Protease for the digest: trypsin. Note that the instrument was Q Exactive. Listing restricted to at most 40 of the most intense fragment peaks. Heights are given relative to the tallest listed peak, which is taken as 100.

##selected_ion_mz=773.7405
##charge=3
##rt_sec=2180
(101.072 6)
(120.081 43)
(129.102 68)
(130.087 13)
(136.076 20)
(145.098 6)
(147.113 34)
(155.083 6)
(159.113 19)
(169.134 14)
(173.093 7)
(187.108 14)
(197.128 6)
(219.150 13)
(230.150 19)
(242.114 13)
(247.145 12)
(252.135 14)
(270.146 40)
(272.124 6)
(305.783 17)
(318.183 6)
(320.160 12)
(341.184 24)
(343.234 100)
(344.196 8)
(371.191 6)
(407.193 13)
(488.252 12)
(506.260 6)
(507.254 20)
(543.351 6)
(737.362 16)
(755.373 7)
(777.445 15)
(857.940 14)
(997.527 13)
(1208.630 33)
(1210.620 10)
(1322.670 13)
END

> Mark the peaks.
mz,ion
147.113,y1 +K
343.234,y3 +PV
543.351,y5 +SI
777.445,y7 +SF
857.940,y15²⁺
187.108,b2 +VS
506.260,b5 +TAF
997.527,b9
1208.630,b11 +NP
1322.670,b12 +N
129.102,y1-H2O
130.087,y1-NH3
270.146,b3-H2O
341.184,b4-H2O
488.252,b5-H2O
159.113,a2
145.098,internal TA-CO
155.083,internal TA-H2O
169.134,internal PV-CO
173.093,internal TA
197.128,internal PV
219.150,internal FV-CO
230.150,internal TK
247.145,internal FV
318.183,internal AFV
320.160,internal TAF
407.193,internal STAF
507.254,internal YTKN
120.081,Imm-F
136.076,Imm-Y

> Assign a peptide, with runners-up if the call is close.
VSTAFVYTKNPNGYSFSIPVK
Confidence in the match: 99%
Lower-ranked matches: n/a

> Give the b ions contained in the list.
b2, b5, b9, b11 and b12.

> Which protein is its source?
Apolipoprotein B-100 (APOB, P04114), residues 3704 to 3724.